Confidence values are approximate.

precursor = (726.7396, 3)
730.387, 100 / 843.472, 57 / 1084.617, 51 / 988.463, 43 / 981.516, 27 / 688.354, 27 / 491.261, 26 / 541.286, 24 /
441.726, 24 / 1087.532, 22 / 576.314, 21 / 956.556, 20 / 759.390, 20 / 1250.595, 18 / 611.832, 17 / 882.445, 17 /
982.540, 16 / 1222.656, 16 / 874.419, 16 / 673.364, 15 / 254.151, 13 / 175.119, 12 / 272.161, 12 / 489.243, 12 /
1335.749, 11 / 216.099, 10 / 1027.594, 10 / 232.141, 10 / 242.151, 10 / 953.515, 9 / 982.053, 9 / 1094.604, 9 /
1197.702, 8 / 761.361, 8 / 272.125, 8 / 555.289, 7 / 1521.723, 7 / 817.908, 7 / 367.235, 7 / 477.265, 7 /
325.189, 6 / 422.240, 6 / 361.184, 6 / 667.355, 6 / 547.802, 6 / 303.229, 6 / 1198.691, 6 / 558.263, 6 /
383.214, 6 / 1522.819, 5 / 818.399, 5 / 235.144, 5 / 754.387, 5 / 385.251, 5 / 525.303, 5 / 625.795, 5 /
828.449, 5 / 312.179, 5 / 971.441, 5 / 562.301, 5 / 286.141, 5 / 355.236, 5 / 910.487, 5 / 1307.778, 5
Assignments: 175.119 y1 | 232.141 y2 | 361.184 y3 | 489.243 y4 | 673.364 y5 | 730.387 y6 | 843.472 y7 | 422.240 y7 2+ | 956.556 y8 | 1027.594 y9 | 1084.617 y10 | 1197.702 y11 | 982.053 y18 2+ | 216.099 b2 | 558.263 b5 | 754.387 b7 | 882.445 b8 | 441.726 b8 2+ | 981.516 b9 | 491.261 b9 2+ | 1094.604 b10 | 547.802 b10 2+ | 576.314 b11 2+ | 1222.656 b12 | 611.832 b12 2+ | 1335.749 b13 | 953.515 a9 | 242.151 internal GK[+56.0262] | 325.189 internal PVQ | 355.236 internal IGK[+56.0262]
Leading candidate: SQEGRPVQVIGALIGK[+56.0262]QEGR, probability 90%
PTMs: propionylation on K16 | Precursor mass error: +2.4 ppm | Explained intensity: 61% | Protein: COP9 signalosome complex subunit 6 (COPS6, Q7L5N1) | Residues: 60-79 | Precursor neutral mass: 2177.197 Da | Order taken from the database: S1-Q2, E3-R5, P6-V7

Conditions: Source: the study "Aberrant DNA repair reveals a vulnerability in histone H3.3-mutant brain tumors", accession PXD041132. Sample species: Homo sapiens. Peptides were generated by digestion with trypsin. Instrument used: Q Exactive HF. Fragmentation used: HCD.